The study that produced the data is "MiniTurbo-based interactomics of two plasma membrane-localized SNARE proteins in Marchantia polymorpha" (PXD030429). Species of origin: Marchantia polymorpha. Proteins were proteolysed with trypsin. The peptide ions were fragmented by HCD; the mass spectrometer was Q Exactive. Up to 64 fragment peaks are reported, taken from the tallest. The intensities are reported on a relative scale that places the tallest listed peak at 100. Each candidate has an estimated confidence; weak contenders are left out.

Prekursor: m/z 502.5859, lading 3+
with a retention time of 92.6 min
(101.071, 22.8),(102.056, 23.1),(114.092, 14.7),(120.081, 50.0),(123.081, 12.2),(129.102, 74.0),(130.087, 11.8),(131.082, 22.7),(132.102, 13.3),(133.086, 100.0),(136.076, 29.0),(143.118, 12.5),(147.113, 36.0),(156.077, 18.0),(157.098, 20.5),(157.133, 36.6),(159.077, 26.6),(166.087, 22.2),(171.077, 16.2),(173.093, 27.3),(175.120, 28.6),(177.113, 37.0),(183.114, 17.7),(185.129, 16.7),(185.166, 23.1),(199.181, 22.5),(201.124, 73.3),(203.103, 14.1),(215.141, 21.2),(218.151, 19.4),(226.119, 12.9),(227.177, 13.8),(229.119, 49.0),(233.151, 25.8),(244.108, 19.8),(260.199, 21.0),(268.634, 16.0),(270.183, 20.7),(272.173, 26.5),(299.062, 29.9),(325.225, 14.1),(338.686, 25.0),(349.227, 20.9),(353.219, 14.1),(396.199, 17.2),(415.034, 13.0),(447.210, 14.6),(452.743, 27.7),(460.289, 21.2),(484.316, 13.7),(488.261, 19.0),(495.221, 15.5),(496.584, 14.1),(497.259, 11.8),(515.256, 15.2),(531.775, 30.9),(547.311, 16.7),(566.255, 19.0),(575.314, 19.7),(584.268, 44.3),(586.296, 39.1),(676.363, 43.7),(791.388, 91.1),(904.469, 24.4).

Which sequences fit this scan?
QSDLSALDTDNKAK
Probability correct: 0.99

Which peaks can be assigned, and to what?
[(101.071, "a1"), (129.102, "y1-H2O"), (130.087, "y1-NH3"), (147.113, "y1"), (201.124, "y2-NH3"), (218.151, "y2"), (338.686, "y6++"), (396.199, "y7++"), (452.743, "y8++"), (460.289, "y4"), (488.261, "y9++"), (496.584, "precursor-H2O+++"), (531.775, "y10++"), (575.314, "y5"), (584.268, "b6-H2O"), (676.363, "y6"), (791.388, "y7"), (904.469, "y8")]

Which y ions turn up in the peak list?
y1, y2, y4, y5, y6, y7, y8, y9 and y10.

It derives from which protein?
Serine aminopeptidase S33 domain-containing protein (AXG93_2091s1170, A0A176W6F0), residues 359 to 372 (other genes whose proteins hold it: 1).

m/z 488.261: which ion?
The peak at m/z 488.261 is assigned to y9++, which represents the last 9 residues (ALDTDNKAK), charge 2+.

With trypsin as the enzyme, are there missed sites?
No cut occurred after K12, so the count is 1.